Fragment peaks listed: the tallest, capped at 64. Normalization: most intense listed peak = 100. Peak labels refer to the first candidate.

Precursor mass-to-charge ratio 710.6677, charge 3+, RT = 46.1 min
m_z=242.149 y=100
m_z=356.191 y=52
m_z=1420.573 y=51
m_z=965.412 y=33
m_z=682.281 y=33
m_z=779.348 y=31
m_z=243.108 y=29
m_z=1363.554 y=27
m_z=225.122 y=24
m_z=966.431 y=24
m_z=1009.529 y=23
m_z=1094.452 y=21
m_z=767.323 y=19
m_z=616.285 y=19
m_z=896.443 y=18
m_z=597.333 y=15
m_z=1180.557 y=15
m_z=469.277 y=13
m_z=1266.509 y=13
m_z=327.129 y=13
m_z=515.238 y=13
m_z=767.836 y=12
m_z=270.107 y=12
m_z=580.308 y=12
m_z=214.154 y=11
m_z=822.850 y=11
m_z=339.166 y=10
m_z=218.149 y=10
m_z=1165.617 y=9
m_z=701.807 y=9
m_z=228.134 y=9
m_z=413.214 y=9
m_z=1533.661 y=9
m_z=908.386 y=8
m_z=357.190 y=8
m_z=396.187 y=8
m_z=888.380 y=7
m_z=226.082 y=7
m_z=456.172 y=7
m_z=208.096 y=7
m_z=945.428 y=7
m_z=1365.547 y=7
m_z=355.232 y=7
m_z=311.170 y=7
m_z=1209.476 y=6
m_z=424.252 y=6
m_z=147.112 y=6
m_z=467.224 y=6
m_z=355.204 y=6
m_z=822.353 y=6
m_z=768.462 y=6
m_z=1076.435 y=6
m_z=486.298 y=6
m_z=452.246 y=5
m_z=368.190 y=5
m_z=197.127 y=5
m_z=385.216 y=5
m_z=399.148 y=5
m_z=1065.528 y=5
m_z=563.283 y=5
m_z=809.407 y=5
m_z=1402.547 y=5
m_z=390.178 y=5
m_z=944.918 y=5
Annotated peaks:
147.112	y1
214.154	a2
218.149	y2
225.122	b2-17
228.134	int(IN)
242.149	b2
243.108	int(NQ)
270.107	int(PGD)
327.129	int(GPGD)
355.204	y3
355.232	b3
356.191	int(QIN)
390.178	y6^2
399.148	int(PGDE)
452.246	b4-17
456.172	int(PGDEG)
469.277	b4
515.238	y4
580.308	b5-17
597.333	b5
616.285	y5
682.281	y12^2
779.348	y6
822.353	y15-18^2
822.850	y15-17^2
888.380	y16^2
908.386	y7
944.918	y17^2
945.428	y17^2 M+1
965.412	y8
1076.435	y9-18
1094.452	y9
1209.476	y10
1266.509	y11
1363.554	y12
1420.573	y13
1533.661	y14
Proposed sequence: LQINQIGPGDEGEYTC[+57.0215]HAK
Estimated confidence: 0.99
Lower-ranked matches: none
Modifications: carbamidomethylation on C16; Formula: C90H140N26O32S; Error: -1.6 ppm; Explained intensity: 72%; Residues whose order the peaks leave open: L1-Q2
Probable co-eluting peptide: AGQGVISLQYGSNK (2+, m/z 711.38): b5 413.214, y7 809.407, y8 896.443, y9 1009.529, y11 1165.617

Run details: The biological source of the sample is Nasonia vitripennis. Enzyme used for proteolysis: trypsin. These spectra were measured on Q Exactive HF.